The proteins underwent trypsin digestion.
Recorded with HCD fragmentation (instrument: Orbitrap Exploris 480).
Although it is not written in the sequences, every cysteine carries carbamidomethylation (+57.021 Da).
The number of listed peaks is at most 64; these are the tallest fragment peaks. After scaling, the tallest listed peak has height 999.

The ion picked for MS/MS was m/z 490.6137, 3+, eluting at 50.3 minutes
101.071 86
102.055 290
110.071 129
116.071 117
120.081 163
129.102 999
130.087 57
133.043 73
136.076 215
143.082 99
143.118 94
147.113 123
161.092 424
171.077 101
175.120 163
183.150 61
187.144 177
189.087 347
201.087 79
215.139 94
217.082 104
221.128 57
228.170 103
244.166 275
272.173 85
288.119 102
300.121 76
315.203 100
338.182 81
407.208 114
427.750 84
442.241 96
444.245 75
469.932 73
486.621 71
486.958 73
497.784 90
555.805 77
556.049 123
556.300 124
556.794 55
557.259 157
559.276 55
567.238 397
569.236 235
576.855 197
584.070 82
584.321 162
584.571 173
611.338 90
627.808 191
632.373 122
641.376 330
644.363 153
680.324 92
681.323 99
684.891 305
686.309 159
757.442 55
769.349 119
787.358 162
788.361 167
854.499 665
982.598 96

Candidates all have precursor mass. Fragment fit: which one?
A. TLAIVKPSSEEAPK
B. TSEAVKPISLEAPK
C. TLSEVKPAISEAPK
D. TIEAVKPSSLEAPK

Answer B: TSEAVKPISLEAPK.

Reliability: 99%
What each peak is:
102.055  E immonium
129.102  y1-H2O
130.087  y1-NH3
147.113  y1
161.092  a2
171.077  b2-H2O
189.087  b2
244.166  y2
288.119  internal-SEA
300.121  b3-H2O
315.203  y3
427.750  y8 2+
444.245  y4
576.855  y11 2+
611.338  internal-PISLEA
632.373  y12-H2O 2+
641.376  y12 2+
644.363  y6
684.891  y13 2+
757.442  y7
854.499  y8
982.598  y9